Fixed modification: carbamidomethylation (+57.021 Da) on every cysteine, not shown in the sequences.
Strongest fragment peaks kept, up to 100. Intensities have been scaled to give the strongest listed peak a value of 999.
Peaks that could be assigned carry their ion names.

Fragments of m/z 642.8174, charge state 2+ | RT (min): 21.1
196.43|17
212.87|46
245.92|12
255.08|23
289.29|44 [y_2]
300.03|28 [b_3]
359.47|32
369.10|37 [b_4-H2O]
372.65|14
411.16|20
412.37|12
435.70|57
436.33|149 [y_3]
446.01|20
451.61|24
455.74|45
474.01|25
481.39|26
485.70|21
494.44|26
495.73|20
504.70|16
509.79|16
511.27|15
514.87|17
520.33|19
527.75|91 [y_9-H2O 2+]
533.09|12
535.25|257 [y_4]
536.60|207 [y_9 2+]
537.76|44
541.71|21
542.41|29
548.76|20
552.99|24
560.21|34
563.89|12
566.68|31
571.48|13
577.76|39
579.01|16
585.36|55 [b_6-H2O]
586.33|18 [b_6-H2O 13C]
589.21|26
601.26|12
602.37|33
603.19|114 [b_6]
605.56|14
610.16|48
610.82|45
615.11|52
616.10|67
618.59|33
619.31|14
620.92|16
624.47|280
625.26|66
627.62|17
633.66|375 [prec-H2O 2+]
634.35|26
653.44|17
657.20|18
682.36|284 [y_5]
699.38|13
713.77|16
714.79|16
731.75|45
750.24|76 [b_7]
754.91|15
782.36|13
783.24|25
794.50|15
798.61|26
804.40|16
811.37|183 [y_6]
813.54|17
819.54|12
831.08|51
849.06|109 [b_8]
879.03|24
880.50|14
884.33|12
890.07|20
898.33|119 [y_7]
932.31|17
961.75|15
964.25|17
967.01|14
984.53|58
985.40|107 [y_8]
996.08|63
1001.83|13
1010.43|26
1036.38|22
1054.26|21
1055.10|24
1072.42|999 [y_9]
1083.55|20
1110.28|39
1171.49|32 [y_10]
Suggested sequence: IVSSSEFVM(ox)NR, very strong
Modifications: oxidation on M9
Calculated monoisotopic mass: 1283.6180 Da
Mass error: +1.8 ppm
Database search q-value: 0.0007
From protein: Amino acid ABC transporter ATP-binding protein (PAAT family) (C8U37_101160, A0A2T5IR73)
Residues: 216-226
Species: Trichococcus patagoniensis
Observed mass: 1283.620 Da
Stretches of unproven order: N10-R11

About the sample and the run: Organism of origin: Trichococcus patagoniensis. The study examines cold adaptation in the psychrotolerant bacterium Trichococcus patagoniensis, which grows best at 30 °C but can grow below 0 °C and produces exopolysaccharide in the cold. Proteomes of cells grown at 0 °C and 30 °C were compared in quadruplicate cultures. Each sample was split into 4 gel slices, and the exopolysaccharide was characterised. Conditions of this sample: strain: DSM 18806T; material: cells; treatment: growth at 30 °C; extract: French press lysate, in-gel tryptic digest; fraction: gel slice d. Proteolysis was carried out with trypsin. Measured on LTQ Orbitrap (CID). Fragments were measured at unit resolution, so match them within 0.5 m/z.